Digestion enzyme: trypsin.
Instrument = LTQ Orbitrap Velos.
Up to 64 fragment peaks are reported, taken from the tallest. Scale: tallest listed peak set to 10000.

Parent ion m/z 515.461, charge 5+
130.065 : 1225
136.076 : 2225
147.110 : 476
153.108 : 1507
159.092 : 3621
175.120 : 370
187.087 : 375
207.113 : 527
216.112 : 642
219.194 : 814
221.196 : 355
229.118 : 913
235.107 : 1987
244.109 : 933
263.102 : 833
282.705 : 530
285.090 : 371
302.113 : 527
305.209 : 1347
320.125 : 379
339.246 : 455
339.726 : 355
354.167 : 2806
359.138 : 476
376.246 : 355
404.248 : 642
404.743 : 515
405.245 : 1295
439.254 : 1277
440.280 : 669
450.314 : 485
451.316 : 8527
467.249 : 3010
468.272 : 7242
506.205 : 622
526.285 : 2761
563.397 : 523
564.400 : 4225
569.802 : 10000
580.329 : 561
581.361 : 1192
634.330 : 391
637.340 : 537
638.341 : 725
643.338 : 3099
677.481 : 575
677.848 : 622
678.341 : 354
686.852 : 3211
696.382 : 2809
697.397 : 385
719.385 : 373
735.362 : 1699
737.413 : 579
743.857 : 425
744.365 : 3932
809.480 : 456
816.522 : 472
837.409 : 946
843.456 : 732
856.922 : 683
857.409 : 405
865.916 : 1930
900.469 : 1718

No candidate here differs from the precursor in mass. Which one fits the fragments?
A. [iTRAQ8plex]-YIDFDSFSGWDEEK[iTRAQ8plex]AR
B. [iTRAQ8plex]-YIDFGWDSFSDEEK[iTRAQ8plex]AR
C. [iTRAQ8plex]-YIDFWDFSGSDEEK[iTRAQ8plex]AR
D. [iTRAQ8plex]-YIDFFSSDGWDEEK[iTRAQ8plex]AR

Answer: B
In terms of matched b and y ions, the counts are 9 for A, 15 for B, 10 for C and 9 for D.

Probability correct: 99%
Ions assigned: 569.802 y7(2+) | 468.272 b1 | 744.365 y10(2+) | 159.092 imm W | 686.852 y9(2+) | 643.338 y8(2+) | 696.382 b3 | 526.285 y6(2+) | 136.076 imm Y | 235.107 internal SF | 865.916 y12(2+) | 900.469 b5 | 735.362 y10-18(2+) | 305.209 intact tag | 581.361 b2 | 837.409 y11(2+) | 244.109 internal GW | 229.118 internal ID | 263.102 internal DF | 843.456 b4 | 856.922 y12-18(2+) | 440.280 a1 | 216.112 internal GW-28 | 404.248 y4(2+) | 506.205 internal DFGW | 677.848 y9-18(2+) | 302.113 internal WD | 207.113 internal SF-28 | 857.409 y12-17(2+) | 634.330 y8-18(2+) | 320.125 internal DFG | 175.120 y1 | 339.726 y3(2+) | 678.341 y9-17(2+)